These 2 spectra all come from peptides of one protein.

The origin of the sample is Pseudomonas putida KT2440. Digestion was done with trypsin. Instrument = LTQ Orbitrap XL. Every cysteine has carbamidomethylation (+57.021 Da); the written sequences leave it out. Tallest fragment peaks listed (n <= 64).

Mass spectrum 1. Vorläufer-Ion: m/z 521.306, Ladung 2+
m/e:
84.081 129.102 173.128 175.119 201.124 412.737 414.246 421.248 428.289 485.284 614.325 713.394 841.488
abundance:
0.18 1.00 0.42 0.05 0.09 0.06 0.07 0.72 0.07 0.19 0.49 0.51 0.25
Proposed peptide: TVKVEAPAAR - 99%
Fragment matches:
- 84.081: immonium K-NH3
- 173.128: a2
- 175.119: y1
- 201.124: b2
- 412.737: y8-NH3²⁺
- 414.246: y4
- 421.248: y8²⁺
- 428.289: b4
- 485.284: y5
- 614.325: y6
- 713.394: y7
- 841.488: y8

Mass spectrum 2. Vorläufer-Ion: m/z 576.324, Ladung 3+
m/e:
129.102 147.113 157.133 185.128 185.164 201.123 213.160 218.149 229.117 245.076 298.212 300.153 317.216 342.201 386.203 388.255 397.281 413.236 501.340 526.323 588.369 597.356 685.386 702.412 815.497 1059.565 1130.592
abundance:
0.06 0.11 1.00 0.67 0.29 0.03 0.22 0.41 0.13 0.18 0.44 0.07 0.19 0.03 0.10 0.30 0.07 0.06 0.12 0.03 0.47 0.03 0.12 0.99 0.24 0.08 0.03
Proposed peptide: AILVEAADELNSLAVAK - 99%
Fragment matches:
- 129.102: y1-H2O
- 147.113: y1
- 157.133: a2
- 185.128: b2
- 185.164: LV-CO internal
- 201.123: y2-NH3
- 213.160: LV internal
- 218.149: y2
- 229.117: VE internal
- 245.076: DE internal
- 298.212: b3
- 300.153: VEA internal
- 317.216: y3
- 342.201: LVE internal
- 386.203: NSLA internal
- 388.255: y4
- 397.281: b4
- 413.236: LVEA internal
- 501.340: y5
- 526.323: b5
- 588.369: y6
- 597.356: b6
- 685.386: y7-NH3
- 702.412: y7
- 815.497: y8
- 1059.565: y10
- 1130.592: y11

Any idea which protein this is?
Electron transfer flavoprotein subunit beta (etfB, Q88F96).

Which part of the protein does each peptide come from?
AILVEAADELNSLAVAK (83-99), TVKVEAPAAR (217-226).

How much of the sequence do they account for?
27 of 249 residues covered (11%).